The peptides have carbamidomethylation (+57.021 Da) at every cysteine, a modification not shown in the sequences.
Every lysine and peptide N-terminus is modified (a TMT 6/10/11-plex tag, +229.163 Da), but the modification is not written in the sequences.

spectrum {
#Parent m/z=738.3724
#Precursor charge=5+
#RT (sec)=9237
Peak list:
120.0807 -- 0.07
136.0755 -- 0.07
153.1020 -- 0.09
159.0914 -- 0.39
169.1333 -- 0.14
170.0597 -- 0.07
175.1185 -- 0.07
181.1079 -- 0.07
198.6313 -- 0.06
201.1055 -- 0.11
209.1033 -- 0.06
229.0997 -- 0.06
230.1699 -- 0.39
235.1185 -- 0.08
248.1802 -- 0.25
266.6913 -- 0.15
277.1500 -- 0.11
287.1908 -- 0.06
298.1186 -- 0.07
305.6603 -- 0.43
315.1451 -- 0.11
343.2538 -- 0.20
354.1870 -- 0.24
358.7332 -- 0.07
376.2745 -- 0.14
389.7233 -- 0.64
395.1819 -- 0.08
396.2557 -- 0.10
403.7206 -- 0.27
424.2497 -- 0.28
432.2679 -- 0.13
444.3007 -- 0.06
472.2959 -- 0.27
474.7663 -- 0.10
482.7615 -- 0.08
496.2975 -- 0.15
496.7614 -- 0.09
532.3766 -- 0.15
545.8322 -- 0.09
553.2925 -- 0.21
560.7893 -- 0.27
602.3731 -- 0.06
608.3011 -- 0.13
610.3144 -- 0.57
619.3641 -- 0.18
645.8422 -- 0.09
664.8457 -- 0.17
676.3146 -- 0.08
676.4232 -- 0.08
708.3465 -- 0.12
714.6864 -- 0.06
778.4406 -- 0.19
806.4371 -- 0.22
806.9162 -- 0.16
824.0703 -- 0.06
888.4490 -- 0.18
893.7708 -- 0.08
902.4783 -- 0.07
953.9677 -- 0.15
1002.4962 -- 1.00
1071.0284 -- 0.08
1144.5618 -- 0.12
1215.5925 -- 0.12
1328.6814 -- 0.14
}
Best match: GHEGPVWQVAWAHPMYGNILASCSYDRK
Confidence: high, 99%
PTMs: only the fixed ones; Theoretical neutral mass: 3686.8281 Da; Precursor mass error: -0.7 ppm; Explained intensity: 69%; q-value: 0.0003; Species: Homo sapiens; Residues the ladder does not order: V9-A10, W11-A12, G17-I19, S22-D26
Peaks accounted for: 1002.4962 is y15++ | 610.3144 is b4 | 305.6603 is b4++ | 230.1699 is intact tag | 159.0914 is imm W | 424.2497 is b2 | 403.7206 is b6++ | 560.7893 is b8++ | 354.1870 is b5++ | 806.4371 is b6 | 553.2925 is b3 | 778.4406 is a6 | 888.4490 is y13++ | 664.8457 is y9++ | 806.9162 is y12++ | 953.9677 is y14++ | 266.6913 is y2++ | 532.3766 is y2 | 376.2745 is y1 | 1328.6814 is y9 | 608.3011 is y8++ | 1144.5618 is y7 | 1215.5925 is y8 | 201.1055 is int. PM-CO | 315.1451 is int. WQ | 277.1500 is b3++ | 396.2557 is a2 | 496.7614 is b7++ | 645.8422 is b10++ | 395.1819 is int. WAH | 1071.0284 is y16++ | 235.1185 is int. HP | 676.3146 is int. PMYGNI | 136.0755 is imm Y | 181.1079 is int. AH-CO | 229.0997 is int. PM | 287.1908 is b1 | 209.1033 is int. AH

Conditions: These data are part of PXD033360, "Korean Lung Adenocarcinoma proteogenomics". Sample species: Homo sapiens. Sample conditions: material: lung tissue; clinical group: never-smoker lung adenocarcinoma without EGFR or ALK alteration; extract: tryptic peptides, high-pH reversed-phase fraction, global proteome; fraction: 15. Enzymatic digestion was performed using trypsin. Spectra were acquired by HCD fragmentation; the instrument was Q Exactive.